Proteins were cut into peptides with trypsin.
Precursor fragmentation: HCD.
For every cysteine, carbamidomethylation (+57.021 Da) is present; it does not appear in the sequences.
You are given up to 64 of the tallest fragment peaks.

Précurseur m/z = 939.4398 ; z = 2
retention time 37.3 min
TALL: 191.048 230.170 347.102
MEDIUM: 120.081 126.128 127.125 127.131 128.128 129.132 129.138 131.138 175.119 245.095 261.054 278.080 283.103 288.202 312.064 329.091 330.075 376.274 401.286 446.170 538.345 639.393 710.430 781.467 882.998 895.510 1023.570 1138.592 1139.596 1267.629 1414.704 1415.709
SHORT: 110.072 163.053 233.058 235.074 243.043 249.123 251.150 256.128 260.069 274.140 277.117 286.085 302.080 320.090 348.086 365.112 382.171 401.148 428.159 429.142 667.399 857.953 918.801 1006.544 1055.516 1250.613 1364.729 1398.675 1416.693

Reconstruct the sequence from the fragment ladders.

The precursor has m/z 939.4398 and charge 2+, which gives a neutral mass of 1876.865 Da.

y series (read from the C-terminus; start 19.018, water plus a proton):
y1 175.119: +156.101 = R
y2 288.202: +113.083 = L/I
y3 401.286: +113.084 = L/I
y4 538.345: +137.059 = H
y5 639.393: +101.048 = T
y6 710.430: +71.037 = A
y7 781.467: +71.037 = A
y8 895.510: +114.043 = N
y9 1023.570: +128.060 = Q
y10 1138.592: +115.022 = D
y11 1267.629: +129.037 = E
y12 1414.704: +147.075 = F
Delta mass, final y ion to intact peptide (MH+): 463.17 = a stretch that the mass alone does not identify

Here is the b series, read from the N-terminus and starting from a proton (1.007):
b1 191.048: +190.041 = M(+15.99) with the terminal +43.01
b2 278.080: +87.032 = S
b3 365.112: +87.032 = S

Joining the ladders at b 365.112 and y 1414.704: 99.06 = V

Calculated mass 1876.874 Da; matched peptide [+43.0058]-M[+15.9949]SSVFEDQNAATHLIR. Telling L from I takes more than these masses.

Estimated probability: 99%
Fragment assignments: [(110.07, "H immonium"), (120.08, "F immonium"), (163.05, "a1"), (175.12, "y1"), (191.05, "b1"), (249.12, "internal FE-CO"), (251.15, "internal HL"), (256.13, "internal SSV-H2O"), (260.07, "b2-H2O"), (274.14, "internal SSV"), (277.12, "internal FE"), (278.08, "b2"), (288.20, "y2"), (347.10, "b3-H2O"), (365.11, "b3"), (401.29, "y3"), (446.17, "b4-H2O"), (538.35, "y4"), (639.39, "y5"), (710.43, "y6"), (781.47, "y7"), (895.51, "y8"), (1006.54, "y9-NH3"), (1023.57, "y9"), (1138.59, "y10"), (1250.61, "y11-NH3"), (1267.63, "y11"), (1414.70, "y12"), (1415.71, "y12 13C")]